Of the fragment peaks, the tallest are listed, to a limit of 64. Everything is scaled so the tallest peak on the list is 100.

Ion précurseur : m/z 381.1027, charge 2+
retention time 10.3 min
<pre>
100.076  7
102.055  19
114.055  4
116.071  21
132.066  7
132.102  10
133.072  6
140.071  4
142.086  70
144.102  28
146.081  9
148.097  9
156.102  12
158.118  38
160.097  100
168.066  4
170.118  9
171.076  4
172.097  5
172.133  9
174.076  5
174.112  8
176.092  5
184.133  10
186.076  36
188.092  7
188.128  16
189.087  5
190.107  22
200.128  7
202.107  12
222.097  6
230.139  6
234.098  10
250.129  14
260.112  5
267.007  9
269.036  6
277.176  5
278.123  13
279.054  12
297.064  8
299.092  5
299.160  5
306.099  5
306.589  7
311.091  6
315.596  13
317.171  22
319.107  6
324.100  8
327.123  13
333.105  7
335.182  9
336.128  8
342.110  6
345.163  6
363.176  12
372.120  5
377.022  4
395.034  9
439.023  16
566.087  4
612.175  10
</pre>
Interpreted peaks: none
Putative peptide: unidentified

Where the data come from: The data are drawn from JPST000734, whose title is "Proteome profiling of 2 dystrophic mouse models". Sample species: Mus musculus. Recorded for this sample: strain: C57BL/6 background; material: tibialis anterior muscle; health: mixed: healthy and Duchenne muscular dystrophy models; time: 80 weeks of age; multiplexed genotypes: wild type, mdx, mdx52 (3 mice each); fraction: IEF fraction 25. Enzyme used for proteolysis: trypsin. Fragment spectra were generated by HCD and measured on Q Exactive.